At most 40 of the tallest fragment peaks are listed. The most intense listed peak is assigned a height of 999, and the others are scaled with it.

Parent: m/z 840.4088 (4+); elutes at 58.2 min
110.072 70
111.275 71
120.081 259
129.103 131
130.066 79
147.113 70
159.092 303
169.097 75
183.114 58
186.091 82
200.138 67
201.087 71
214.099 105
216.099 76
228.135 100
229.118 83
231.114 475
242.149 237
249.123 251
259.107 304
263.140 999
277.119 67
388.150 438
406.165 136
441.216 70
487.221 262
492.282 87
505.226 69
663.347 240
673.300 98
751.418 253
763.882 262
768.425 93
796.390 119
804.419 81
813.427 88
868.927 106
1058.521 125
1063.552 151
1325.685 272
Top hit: EFEVWWAEEATNLQVNSPAVNSLDHTKPF (probable)
PTMs: none | Elemental formula: C153H220N38O48 | Theoretical neutral mass: 3357.5942 Da | Bond coverage: 9 of 28 | Protein match: Kinesin-like protein KIF6 (KIF6, Q6ZMV9) | Organism: Homo sapiens | Residues whose order the peaks leave open: E1-F2, W5-Q14, N16-S17, P18-V20, N21-H25, T26-K27, P28-F29
Fragment assignments:
110.072 70 imm H
111.275 71 none
120.081 259 imm F
129.103 131 none
130.066 79 none
147.113 70 none
159.092 303 imm W
169.097 75 int. PA
183.114 58 none
186.091 82 none
200.138 67 int. NL-CO
201.087 71 int. AE
214.099 105 none
216.099 76 int. TN
228.135 100 int. NL
229.118 83 int. EV
231.114 475 none
242.149 237 int. LQ
249.123 251 a2
259.107 304 b2-H2O
263.140 999 y2
277.119 67 b2
388.150 438 b3-H2O
406.165 136 b3
441.216 70 none
487.221 262 b4-H2O
492.282 87 y4
505.226 69 b4
663.347 240 y12²⁺
673.300 98 b5-H2O
751.418 253 none
763.882 262 y14²⁺
768.425 93 none
796.390 119 none
804.419 81 y15-H2O²⁺
813.427 88 y15²⁺
868.927 106 y16-NH3²⁺
1058.521 125 y9
1063.552 151 none
1325.685 272 y12

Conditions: organism=Homo sapiens. Fragmentation used: HCD.